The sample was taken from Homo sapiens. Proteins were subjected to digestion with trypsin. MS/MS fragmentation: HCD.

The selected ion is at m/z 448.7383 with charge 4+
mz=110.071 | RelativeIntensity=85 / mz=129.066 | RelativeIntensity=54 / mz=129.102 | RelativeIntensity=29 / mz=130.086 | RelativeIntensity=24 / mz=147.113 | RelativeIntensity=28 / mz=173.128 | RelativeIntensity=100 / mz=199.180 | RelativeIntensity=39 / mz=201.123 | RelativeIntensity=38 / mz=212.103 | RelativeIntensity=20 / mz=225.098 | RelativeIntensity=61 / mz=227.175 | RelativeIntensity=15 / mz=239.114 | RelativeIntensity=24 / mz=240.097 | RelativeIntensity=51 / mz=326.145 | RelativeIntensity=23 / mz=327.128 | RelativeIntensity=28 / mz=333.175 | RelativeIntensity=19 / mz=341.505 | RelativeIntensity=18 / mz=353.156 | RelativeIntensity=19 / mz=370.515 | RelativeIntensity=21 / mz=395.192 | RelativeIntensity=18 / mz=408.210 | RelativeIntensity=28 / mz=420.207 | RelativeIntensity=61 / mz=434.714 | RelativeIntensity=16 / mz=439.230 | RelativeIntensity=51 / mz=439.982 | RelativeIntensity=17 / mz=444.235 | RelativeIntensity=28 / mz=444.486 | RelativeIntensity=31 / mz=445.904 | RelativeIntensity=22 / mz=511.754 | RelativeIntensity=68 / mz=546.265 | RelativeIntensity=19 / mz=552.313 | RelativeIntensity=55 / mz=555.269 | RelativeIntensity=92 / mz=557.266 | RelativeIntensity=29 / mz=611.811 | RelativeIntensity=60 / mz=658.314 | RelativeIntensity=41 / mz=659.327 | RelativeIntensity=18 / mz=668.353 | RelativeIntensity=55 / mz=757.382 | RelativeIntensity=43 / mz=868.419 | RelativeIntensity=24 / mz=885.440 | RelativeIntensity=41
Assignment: QQSLLLSHQVTHSGEK
How sure: 99%
Alternatives: n/a
Mods: none; Molecular formula: C76H126N24O26; Precursor mass error: -1.9 ppm; Protein's organism: Homo sapiens; Observed mass: 1790.924 Da; Order taken from the database: Q1-L4, G14-E15
Fragment ions:
* 110.071 = imm(H)
* 129.102 = y1-H2O
* 130.086 = y1-NH3
* 147.113 = y1
* 173.128 = SL-CO internal
* 199.180 = LL-CO internal
* 201.123 = SL internal
* 225.098 = SH internal
* 227.175 = LL internal
* 239.114 = b2-H2O
* 240.097 = b2-NH3
* 326.145 = b3-H2O
* 327.128 = b3-NH3
* 333.175 = y3
* 341.505 = y9 3+
* 353.156 = SHQ internal
* 370.515 = y10 3+
* 408.210 = y11 3+
* 420.207 = y4
* 434.714 = y8-NH3 2+
* 439.230 = b4-H2O
* 444.235 = prec-H2O 4+
* 444.486 = prec-NH3 4+
* 445.904 = y12 3+
* 511.754 = y9 2+
* 546.265 = y10-H2O 2+
* 552.313 = b5-H2O
* 555.269 = y10 2+
* 557.266 = y5
* 611.811 = y11 2+
* 658.314 = y6
* 668.353 = y12 2+
* 757.382 = y7
* 868.419 = y8-NH3
* 885.440 = y8